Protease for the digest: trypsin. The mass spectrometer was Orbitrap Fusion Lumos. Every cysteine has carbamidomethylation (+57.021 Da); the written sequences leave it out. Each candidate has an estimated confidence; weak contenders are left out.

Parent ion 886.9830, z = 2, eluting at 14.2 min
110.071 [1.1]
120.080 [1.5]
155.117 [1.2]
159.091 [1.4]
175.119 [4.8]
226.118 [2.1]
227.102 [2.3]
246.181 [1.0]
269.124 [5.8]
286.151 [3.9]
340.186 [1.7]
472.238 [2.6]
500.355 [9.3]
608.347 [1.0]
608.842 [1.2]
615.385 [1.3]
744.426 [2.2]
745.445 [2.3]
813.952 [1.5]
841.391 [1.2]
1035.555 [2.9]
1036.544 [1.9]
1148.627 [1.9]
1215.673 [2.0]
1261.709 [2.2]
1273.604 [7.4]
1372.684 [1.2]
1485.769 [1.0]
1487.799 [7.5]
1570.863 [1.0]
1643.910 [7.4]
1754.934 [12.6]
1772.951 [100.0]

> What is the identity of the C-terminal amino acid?
Arginine, R.

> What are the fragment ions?
175.119  y1
500.355  y4
615.385  y5
744.426  y6
1035.555  y9
1148.627  y10
1261.709  y11
1487.799  y13
1643.910  y14
286.151  b2
1273.604  b11
1372.684  b12
1485.769  b13
813.952  y14-NH3^2
269.124  b2-NH3
1772.951  p
340.186  int PEL
120.080  F immonium

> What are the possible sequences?
ERPELLGSFEDVLIR
Confidence: confident, 99%

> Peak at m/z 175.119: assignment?
The ion y1 accounts for m/z 175.119: the last residue (R), charge 1+.

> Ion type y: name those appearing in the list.
y1, y4, y5, y6, y9, y10, y11, y13 and y14.